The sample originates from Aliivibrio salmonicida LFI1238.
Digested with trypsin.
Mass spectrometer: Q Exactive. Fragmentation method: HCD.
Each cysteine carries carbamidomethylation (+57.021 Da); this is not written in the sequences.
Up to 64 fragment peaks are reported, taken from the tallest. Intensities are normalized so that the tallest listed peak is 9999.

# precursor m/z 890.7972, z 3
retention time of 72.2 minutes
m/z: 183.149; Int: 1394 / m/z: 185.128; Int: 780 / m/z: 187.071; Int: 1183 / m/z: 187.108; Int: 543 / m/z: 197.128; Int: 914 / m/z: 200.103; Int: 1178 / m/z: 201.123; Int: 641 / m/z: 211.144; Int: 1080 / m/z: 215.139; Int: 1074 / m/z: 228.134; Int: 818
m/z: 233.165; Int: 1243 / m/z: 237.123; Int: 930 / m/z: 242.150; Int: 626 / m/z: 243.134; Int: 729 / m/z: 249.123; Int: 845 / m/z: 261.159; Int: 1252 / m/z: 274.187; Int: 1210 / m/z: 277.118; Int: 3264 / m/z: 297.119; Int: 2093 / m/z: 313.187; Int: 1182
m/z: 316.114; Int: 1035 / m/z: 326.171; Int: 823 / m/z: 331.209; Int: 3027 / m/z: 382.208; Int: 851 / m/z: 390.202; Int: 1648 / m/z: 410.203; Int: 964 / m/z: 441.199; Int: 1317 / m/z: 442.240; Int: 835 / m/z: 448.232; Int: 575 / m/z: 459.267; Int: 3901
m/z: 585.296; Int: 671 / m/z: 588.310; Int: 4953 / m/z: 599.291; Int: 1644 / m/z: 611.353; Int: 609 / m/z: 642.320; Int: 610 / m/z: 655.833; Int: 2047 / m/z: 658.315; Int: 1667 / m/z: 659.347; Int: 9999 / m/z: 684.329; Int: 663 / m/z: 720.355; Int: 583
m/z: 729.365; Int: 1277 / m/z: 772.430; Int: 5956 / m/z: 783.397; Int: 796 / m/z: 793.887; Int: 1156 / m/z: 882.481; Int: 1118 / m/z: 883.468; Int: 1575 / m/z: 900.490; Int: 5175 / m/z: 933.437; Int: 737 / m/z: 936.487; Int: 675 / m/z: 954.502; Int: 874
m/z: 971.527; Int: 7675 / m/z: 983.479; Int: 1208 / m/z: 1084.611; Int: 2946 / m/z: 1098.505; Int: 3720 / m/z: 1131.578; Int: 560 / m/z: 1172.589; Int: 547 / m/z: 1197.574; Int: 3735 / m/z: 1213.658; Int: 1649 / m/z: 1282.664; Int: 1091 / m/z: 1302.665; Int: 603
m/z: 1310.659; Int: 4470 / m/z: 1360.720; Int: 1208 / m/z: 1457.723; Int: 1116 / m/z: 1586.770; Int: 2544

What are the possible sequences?
GEEVSRPLDDVLFEIAQLAEQGVR
Confidence: confident

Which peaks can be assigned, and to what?
y2 at 274.19; y3 at 331.21; y4 at 459.27; y5 at 588.31; y6 at 659.35; y7 at 772.43; y8 at 900.49; y9 at 971.53; y10 at 1084.61; y11 at 1213.66; y12 at 1360.72; b2 at 187.07; b3 at 316.11; b6 at 658.32; b9 at 983.48; b10 at 1098.51; b11 at 1197.57; b11++ at 599.29; b12 at 1310.66; b12++ at 655.83; b13 at 1457.72; b13++ at 729.37; b14 at 1586.77; b14++ at 793.89; y4-NH3 at 442.24; y6-NH3 at 642.32; y8-H2O at 882.48; y8-NH3 at 883.47; y9-NH3 at 954.50; b13-H2O++ at 720.36; a12 at 1282.66; internal-PL-CO at 183.15; internal-IA at 185.13; internal-VS at 187.11; internal-AQ at 200.10; internal-PL at 211.14; internal-EI-CO at 215.14; internal-LF-CO at 233.17; internal-QL at 242.15; internal-EI at 243.13; internal-FE-CO at 249.12; internal-LF at 261.16; internal-FE at 277.12; internal-IAQ at 313.19; internal-PLD at 326.17; internal-LFE at 390.20; internal-PLDD at 441.20

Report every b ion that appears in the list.
b2, b3, b6, b9, b10, b11, b12, b13 and b14.

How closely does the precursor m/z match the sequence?
Since the calculated m/z is 890.7960, the error works out to +1.4 ppm.

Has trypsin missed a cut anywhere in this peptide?
Zero missed sites.

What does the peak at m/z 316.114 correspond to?
Identity of m/z 316.114: b3 - the first 3 residues (GEE), charge 1+.